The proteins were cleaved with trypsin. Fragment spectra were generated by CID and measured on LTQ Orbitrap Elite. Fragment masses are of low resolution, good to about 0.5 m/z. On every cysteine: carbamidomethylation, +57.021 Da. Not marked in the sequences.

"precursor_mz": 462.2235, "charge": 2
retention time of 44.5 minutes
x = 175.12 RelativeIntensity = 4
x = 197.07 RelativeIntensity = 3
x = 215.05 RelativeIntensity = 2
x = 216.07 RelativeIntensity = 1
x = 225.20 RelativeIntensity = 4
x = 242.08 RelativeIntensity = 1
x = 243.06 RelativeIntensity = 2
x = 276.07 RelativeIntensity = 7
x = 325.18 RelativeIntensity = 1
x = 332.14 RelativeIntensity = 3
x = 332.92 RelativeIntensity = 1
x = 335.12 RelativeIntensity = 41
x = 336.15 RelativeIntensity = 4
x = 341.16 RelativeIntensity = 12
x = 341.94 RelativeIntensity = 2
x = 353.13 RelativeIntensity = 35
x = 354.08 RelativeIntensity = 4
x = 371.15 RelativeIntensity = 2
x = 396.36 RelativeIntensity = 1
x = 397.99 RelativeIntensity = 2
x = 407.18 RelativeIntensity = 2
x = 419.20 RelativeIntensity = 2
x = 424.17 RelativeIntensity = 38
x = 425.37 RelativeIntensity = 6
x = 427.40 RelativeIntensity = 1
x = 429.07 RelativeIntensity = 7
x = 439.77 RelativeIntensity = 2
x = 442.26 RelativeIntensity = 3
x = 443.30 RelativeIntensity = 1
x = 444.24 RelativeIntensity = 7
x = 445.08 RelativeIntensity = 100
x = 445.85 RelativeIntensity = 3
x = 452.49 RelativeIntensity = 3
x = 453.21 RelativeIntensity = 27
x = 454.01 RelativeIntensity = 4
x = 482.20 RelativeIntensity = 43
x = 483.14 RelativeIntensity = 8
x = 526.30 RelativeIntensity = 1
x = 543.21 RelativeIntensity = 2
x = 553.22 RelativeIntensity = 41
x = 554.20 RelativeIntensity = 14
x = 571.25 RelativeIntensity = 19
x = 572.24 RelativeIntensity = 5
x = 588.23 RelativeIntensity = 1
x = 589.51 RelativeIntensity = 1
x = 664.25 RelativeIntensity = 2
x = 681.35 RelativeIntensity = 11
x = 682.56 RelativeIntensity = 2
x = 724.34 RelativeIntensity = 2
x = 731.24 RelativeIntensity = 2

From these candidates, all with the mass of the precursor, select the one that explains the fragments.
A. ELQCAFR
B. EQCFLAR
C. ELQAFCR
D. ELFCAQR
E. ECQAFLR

Result: C, ELQAFCR.

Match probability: 0.99
Annotation: y(1) at 175.12, a(2) at 215.05, b(2)-H2O at 225.20, y(2) at 335.12, y(5) 2+ at 341.16, b(3)-H2O at 353.13, b(3) at 371.15, b(4)-H2O at 424.17, b(4) at 442.26, parent-H2O 2+ at 453.21, y(3) at 482.20, y(3) 13C at 483.14, y(4) at 553.22, y(4) 13C at 554.20, b(5)-H2O at 571.25, y(5) at 681.35